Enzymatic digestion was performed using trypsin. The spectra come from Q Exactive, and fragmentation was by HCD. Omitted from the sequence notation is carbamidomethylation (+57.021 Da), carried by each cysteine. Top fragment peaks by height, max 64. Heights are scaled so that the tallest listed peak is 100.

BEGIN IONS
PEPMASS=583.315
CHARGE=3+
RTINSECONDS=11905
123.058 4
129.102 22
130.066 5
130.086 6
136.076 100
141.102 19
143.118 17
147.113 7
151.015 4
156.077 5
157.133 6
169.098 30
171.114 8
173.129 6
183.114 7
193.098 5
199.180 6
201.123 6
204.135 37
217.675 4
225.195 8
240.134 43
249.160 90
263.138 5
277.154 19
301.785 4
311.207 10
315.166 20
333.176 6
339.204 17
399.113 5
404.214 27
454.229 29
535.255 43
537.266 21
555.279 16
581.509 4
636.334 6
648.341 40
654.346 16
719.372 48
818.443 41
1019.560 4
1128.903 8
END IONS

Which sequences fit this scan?
LYPAAVDTVVAIMAEGK
Confidence: 99%

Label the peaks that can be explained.
129.102 (y1-H2O) | 130.086 (y1-NH3) | 136.076 (imm(Y)) | 141.102 (PA-CO internal) | 143.118 (AV-CO internal) | 147.113 (y1) | 169.098 (PA internal) | 171.114 (AV internal) | 173.129 (TV-CO internal) | 183.114 (TV-H2O internal) | 201.123 (TV internal) | 204.135 (y2) | 240.134 (PAA internal) | 249.160 (a2) | 277.154 (b2) | 315.166 (y3-H2O) | 333.176 (y3) | 339.204 (PAAV internal) | 404.214 (y4) | 454.229 (PAAVD internal) | 535.255 (y5) | 555.279 (PAAVDT internal) | 648.341 (y6) | 719.372 (y7) | 818.443 (y8)

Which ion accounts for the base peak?
m/z 136.076 represents imm(Y), namely the immonium ion of tyrosine.

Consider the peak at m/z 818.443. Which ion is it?
m/z 818.443 represents y8, namely the last 8 residues (VAIMAEGK), charge 1+.

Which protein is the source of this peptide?
Malignant T-cell-amplified sequence (MCTS1, A0A674HN73), residues 137 to 153.

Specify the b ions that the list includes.
b2.